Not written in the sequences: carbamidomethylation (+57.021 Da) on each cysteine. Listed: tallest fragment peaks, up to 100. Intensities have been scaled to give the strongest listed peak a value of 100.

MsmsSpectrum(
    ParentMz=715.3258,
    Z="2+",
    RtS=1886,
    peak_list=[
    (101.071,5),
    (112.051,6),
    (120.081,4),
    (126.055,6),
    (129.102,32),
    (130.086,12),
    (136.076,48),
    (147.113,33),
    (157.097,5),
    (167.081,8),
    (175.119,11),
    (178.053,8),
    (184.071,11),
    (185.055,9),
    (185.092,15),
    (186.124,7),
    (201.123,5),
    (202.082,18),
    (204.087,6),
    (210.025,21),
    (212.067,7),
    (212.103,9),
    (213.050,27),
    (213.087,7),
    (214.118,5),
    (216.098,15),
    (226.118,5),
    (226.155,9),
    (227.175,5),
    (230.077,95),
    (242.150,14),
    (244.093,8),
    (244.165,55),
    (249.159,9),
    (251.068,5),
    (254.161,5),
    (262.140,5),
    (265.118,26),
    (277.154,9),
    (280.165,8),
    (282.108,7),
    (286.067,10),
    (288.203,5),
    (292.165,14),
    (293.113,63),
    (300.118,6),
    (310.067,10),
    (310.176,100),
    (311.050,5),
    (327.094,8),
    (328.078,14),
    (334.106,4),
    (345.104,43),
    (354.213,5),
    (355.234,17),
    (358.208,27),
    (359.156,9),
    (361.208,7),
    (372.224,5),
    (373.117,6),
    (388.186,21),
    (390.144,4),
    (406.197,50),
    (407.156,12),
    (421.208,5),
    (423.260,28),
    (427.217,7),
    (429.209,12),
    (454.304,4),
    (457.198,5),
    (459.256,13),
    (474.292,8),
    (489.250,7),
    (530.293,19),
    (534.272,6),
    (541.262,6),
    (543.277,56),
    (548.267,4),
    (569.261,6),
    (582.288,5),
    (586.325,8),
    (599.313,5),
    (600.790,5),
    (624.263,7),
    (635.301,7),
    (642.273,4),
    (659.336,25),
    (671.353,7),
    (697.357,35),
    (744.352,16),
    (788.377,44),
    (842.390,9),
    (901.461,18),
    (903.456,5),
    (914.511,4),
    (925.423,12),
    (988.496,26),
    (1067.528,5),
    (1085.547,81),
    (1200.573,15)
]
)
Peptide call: NDDPSLEEASQPK - confident, 99%
Modified residues: none
Formula: C58H92N16O26
Calculated mass: 1428.6369 Da
Mass error: +0.1 ppm
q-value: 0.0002
Protein match: Methionine--tRNA ligase, cytoplasmic (PLOB_00006126, A0ABN8QKD3)
Protein positions: 279-291
Measured neutral mass: 1428.637 Da
Assignments: y1 at 147.11, y2 at 244.17, y3 at 372.22, y4 at 459.26, y5 at 530.29, y6 at 659.34, y7 at 788.38, y8 at 901.46, y9 at 988.50, y10 at 1085.55, y10^2 at 543.28, y11 at 1200.57, y11^2 at 600.79, b2 at 230.08, b3 at 345.10, b6 at 642.27, y1-H2O at 129.10, y1-NH3 at 130.09, y2-H2O at 226.16, y3-H2O at 354.21, y10-H2O at 1067.53, y10-H2O^2 at 534.27, b2-H2O at 212.07, b2-NH3 at 213.05, b3-H2O at 327.09, b3-NH3 at 328.08, b6-H2O at 624.26, a2 at 202.08, int PS-CO at 157.10, int PS-H2O at 167.08, int PS at 185.09, int SL at 201.12, int DP at 213.09, int SQ at 216.10, int QP at 226.12, int DPS-H2O at 282.11, int DPS at 300.12, int PSLE at 427.22, imm Q at 101.07

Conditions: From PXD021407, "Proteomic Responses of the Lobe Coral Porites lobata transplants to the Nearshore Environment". Source species: Porites lobata. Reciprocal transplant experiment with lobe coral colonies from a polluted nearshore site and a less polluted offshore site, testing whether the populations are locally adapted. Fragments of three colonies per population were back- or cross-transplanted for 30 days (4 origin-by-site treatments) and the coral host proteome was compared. Sample conditions: material: coral fragment; extract: host S9 post-mitochondrial protein fraction, tryptic digest. Protein digestion was performed with trypsin. Which instrument and fragmentation? Q Exactive and HCD.